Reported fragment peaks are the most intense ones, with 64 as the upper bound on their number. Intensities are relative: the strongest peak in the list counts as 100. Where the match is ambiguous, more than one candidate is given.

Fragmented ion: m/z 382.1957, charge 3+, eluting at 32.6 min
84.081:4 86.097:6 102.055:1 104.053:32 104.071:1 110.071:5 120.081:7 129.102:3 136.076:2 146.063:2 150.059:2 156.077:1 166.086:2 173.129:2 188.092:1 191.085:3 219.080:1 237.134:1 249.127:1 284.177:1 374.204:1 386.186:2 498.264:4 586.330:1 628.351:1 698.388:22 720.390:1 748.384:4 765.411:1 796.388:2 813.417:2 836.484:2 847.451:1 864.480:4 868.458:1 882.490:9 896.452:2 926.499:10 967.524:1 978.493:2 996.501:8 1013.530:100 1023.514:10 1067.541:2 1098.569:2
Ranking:
- MSIDRRHVM (99%)
Mods: none; Precursor error: +1.0 ppm; Explained intensity: 74%; Backbone bonds with an ion: 7 of 8; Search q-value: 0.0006; Protein match: DNA-directed RNA polymerase III subunit RPC1 (POLR3A, O14802); Measured neutral mass: 1143.565 Da
Assignments: 86.097 [imm(L/I)]; 104.053 [imm(M)]; 110.071 [imm(H)]; 150.059 [y1]; 191.085 [a2]; 219.080 [b2]; 237.134 [internal-HV]; 249.127 [y2]; 386.186 [y3]; 498.264 [b8++]; 698.388 [y5]; 796.388 [y6-NH3]; 813.417 [y6]; 868.458 [a7]; 896.452 [b7]; 926.499 [y7]; 978.493 [b8-NH3]; 996.501 [y8-NH3]; 1013.530 [y8]

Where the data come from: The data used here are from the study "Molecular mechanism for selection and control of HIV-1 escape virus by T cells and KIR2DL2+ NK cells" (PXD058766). The study covers Homo sapiens and Human immunodeficiency virus 1. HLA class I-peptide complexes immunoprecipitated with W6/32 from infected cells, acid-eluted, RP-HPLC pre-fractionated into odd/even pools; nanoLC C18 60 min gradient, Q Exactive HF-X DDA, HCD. The sample: strain: CD4.221-C*12:02; material: B lymphoblastoid cells; treatment: HIV-1 NL4-3 PolV472A infection; genotype: virus Pol V472A mutant; time: 3 days post infection; extract: HLA class I peptides (W6/32 immunoprecipitation); fraction: odd fraction pool. These are peptides measured without any protease digest.